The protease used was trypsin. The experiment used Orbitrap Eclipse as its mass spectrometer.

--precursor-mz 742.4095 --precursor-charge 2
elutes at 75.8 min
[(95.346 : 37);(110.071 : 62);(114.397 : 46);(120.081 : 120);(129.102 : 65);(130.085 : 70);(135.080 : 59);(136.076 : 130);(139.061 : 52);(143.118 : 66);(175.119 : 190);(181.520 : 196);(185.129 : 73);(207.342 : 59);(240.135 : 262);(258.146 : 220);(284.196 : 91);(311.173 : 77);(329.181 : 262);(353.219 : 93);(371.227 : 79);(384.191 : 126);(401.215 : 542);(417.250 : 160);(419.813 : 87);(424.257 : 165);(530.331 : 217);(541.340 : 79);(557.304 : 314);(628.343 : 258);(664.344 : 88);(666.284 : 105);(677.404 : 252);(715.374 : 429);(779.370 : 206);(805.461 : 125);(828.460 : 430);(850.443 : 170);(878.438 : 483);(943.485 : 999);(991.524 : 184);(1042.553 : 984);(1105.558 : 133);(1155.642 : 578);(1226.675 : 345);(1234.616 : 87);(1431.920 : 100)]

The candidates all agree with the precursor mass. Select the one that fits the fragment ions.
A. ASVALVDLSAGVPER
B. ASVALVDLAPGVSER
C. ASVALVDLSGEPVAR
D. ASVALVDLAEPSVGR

ASVALVDLSAGVPER, option A. Count of matched b and y ions: 13 for A, 10 for B, 11 for C and 10 for D.

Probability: 99%
Peak labels:
- y1, 175.119
- AL internal, 185.129
- b3-18, 240.135
- b3, 258.146
- VAL internal, 284.196
- b4-18, 311.173
- b4, 329.181
- SVAL internal, 371.227
- y3-17, 384.191
- y3, 401.215
- b5-18, 424.257
- b6, 541.340
- y5, 557.304
- y6, 628.343
- y7, 715.374
- y8, 828.460
- y9, 943.485
- y10, 1042.553
- y11, 1155.642
- y12, 1226.675